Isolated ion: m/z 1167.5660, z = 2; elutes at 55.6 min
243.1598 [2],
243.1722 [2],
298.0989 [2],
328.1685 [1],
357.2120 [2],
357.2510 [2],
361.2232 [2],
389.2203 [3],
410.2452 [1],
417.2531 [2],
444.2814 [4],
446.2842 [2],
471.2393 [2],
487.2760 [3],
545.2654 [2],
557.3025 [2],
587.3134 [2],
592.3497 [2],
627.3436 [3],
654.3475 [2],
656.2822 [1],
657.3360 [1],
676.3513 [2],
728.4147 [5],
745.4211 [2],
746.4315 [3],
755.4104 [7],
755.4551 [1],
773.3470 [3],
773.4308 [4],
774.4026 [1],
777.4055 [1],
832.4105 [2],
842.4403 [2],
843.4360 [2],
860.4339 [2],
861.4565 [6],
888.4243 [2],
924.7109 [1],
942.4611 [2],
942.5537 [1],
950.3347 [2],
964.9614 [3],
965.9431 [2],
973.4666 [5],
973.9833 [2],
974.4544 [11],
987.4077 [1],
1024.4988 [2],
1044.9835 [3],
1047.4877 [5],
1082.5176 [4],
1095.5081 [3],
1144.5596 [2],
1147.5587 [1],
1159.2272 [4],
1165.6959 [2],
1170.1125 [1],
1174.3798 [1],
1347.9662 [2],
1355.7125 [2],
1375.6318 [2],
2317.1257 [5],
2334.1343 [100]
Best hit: GIAFPTSVSVNNC[Carbamidomethyl]VC[Carbamidomethyl]HFSPLK
Confidence: 99%
Modified residues: carbamidomethylation on C13 and carbamidomethylation on C15
Calculated mass: 2333.1297 Da
Error: -5.2 ppm
Matched intensity: 58%
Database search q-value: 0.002
Measured neutral mass: 2333.117 Da
Labelled peaks:
243.1598 [2] = ?,
243.1722 [2] = y2-NH3,
298.0989 [2] = ?,
328.1685 [1] = ?,
357.2120 [2] = ?,
357.2510 [2] = y3,
361.2232 [2] = a4,
389.2203 [3] = b4,
410.2452 [1] = ?,
417.2531 [2] = ?,
444.2814 [4] = y4,
446.2842 [2] = ?,
471.2393 [2] = ?,
487.2760 [3] = ?,
545.2654 [2] = ?,
557.3025 [2] = ?,
587.3134 [2] = b6,
592.3497 [2] = ?,
627.3436 [3] = ?,
654.3475 [2] = ?,
656.2822 [1] = ?,
657.3360 [1] = ?,
676.3513 [2] = ?,
728.4147 [5] = y6,
745.4211 [2] = ?,
746.4315 [3] = ?,
755.4104 [7] = b8-H2O,
755.4551 [1] = ?,
773.3470 [3] = ?,
773.4308 [4] = b8,
774.4026 [1] = ?,
777.4055 [1] = ?,
832.4105 [2] = ?,
842.4403 [2] = b9-H2O,
843.4360 [2] = b9-H2O M+1,
860.4339 [2] = ?,
861.4565 [6] = ?,
888.4243 [2] = y7,
924.7109 [1] = ?,
942.4611 [2] = ?,
942.5537 [1] = ?,
950.3347 [2] = ?,
964.9614 [3] = y17-NH3++,
965.9431 [2] = ?,
973.4666 [5] = y17++,
973.9833 [2] = ?,
974.4544 [11] = ?,
987.4077 [1] = ?,
1024.4988 [2] = ?,
1044.9835 [3] = ?,
1047.4877 [5] = ?,
1082.5176 [4] = y19++,
1095.5081 [3] = ?,
1144.5596 [2] = ?,
1147.5587 [1] = y9,
1159.2272 [4] = ?,
1165.6959 [2] = ?,
1170.1125 [1] = ?,
1174.3798 [1] = ?,
1347.9662 [2] = ?,
1355.7125 [2] = ?,
1375.6318 [2] = y11,
2317.1257 [5] = ?,
2334.1343 [100] = precursor

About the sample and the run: Protease for the digest: trypsin. Data were collected on timsTOF Pro.